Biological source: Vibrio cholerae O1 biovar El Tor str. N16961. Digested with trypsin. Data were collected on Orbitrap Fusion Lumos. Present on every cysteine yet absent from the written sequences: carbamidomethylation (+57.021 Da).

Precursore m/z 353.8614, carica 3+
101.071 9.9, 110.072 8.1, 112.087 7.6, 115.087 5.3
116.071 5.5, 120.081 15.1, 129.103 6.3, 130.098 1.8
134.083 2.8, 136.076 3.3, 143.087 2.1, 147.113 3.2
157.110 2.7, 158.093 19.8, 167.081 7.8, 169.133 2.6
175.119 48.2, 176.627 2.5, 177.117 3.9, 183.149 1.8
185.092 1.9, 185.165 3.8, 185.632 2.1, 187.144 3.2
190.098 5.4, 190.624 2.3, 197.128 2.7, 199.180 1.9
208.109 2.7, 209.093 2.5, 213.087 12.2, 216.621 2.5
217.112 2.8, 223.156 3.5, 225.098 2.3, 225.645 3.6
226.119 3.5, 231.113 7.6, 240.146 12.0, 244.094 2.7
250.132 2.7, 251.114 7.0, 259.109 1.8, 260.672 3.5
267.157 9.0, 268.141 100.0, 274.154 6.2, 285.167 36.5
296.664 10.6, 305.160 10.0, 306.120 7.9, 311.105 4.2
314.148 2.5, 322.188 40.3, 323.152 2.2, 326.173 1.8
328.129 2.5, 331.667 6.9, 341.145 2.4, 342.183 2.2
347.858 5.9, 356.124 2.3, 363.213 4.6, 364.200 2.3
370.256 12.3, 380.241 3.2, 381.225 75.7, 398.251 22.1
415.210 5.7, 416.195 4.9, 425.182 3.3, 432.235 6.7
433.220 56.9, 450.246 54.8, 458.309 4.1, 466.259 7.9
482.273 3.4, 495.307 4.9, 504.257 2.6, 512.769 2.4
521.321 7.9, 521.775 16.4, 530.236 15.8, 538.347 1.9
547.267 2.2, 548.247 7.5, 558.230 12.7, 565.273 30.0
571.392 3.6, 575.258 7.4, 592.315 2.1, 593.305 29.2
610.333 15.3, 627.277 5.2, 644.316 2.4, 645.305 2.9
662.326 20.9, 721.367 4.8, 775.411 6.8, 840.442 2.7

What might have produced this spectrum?
QRLPDQFR, 99%

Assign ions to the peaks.
a1 (101.071) | imm(R-NH3) (112.087) | imm(F) (120.081) | b2-H2O²⁺ (134.083) | b2²⁺ (143.087) | y1-H2O (157.110) | y1-NH3 (158.093) | y1 (175.119) | PD-CO internal (185.092) | b3-H2O²⁺ (190.624) | PD internal (213.087) | y3-NH3²⁺ (217.112) | DQ internal (244.094) | b2-H2O (267.157) | b2-NH3 (268.141) | b2 (285.167) | b5-H2O²⁺ (296.664) | y2-NH3 (305.160) | y2 (322.188) | y5-NH3²⁺ (323.152) | LPD internal (326.173) | y5²⁺ (331.667) | PDQ internal (341.145) | parent-H2O³⁺ (347.858) | a3 (370.256) | b3-H2O (380.241) | b3-NH3 (381.225) | b3 (398.251) | y3-H2O (432.235) | y3-NH3 (433.220) | y3 (450.246) | y7²⁺ (466.259) | RLPD internal (482.273) | b4 (495.307) | y4-H2O (547.267) | y4-NH3 (548.247) | y4 (565.273) | b5-H2O (592.315) | b5-NH3 (593.305) | b5 (610.333) | y5-H2O (644.316) | y5-NH3 (645.305) | y5 (662.326) | b6-NH3 (721.367) | y6 (775.411)

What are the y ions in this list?
y1, y2, y3, y4, y5, y6 and y7.